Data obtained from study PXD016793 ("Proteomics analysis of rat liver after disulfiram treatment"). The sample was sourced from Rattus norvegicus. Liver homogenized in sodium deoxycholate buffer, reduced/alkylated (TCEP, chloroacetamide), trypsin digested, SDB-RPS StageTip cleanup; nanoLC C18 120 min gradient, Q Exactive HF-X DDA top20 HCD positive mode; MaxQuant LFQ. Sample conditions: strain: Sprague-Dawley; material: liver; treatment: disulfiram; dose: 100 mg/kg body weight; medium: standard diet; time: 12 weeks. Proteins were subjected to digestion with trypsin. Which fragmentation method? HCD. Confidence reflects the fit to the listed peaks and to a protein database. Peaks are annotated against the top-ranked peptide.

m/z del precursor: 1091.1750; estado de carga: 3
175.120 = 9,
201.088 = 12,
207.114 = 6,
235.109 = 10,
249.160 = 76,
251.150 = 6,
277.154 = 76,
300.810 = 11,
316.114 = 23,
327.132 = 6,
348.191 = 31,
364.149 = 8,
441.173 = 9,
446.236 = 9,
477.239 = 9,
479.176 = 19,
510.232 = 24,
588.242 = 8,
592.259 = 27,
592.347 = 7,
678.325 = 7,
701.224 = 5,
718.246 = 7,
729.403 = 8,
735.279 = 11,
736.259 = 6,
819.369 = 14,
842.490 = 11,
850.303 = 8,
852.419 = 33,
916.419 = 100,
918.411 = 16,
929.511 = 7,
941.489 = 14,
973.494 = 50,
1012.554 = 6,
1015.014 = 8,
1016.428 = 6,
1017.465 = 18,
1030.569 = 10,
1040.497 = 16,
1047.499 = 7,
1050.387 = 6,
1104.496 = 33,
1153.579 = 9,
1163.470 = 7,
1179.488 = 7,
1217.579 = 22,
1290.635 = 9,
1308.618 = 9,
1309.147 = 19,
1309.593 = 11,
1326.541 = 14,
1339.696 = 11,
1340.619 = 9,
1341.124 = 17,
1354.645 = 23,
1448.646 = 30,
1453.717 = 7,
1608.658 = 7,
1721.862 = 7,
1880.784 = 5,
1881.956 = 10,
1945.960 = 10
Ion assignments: y1 at 175.12; y4 at 510.23; y7 at 819.37; y8 at 916.42; y9 at 1017.47; y10 at 1104.50; y11 at 1217.58; y12 at 1354.65; y13 at 1453.72; y19 at 1945.96; y19++ at 973.49; y25++ at 1340.62; b2 at 277.15; b3 at 348.19; b4 at 477.24; b5 at 592.26; b10 at 1179.49; b11 at 1326.54; b15 at 1608.66; y4-CH4SO at 446.24; y10-CH4SO at 1040.50; y11-CH4SO at 1153.58; y12-CH4SO at 1290.64; y16-NH3++ at 852.42; y19-CH4SO++ at 941.49; a2 at 249.16; internal-AE at 201.09; internal-YA-CO at 207.11; internal-YA at 235.11; internal-HL at 251.15; internal-AED at 316.11; internal-PDN at 327.13; internal-YAE at 364.15; internal-PDNN at 441.17; internal-YAED at 479.18; internal-PDNNF at 588.24; internal-PDNNFM[Oxidation] at 735.28; y25++ 13C at 1341.12
Rank 1: IYAEDPDNNFM[Oxidation]PGAGPLVHLSTPPPDM[Oxidation]STR
Match probability: 99%
PTMs: oxidation on M11 and oxidation on M27
Molecular formula: C142H215N37O48S2
Matched intensity: 76%
Bond coverage: 16 of 29
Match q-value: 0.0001
From protein: Methylcrotonoyl-CoA carboxylase subunit alpha, mitochondrial (Mccc1, Q5I0C3)
Position in protein: 382-411
Species: Rattus norvegicus
Order not shown by the fragments: I1-Y2, P6-F10, P12-G15, P16-L17, P24-D26, M27-T29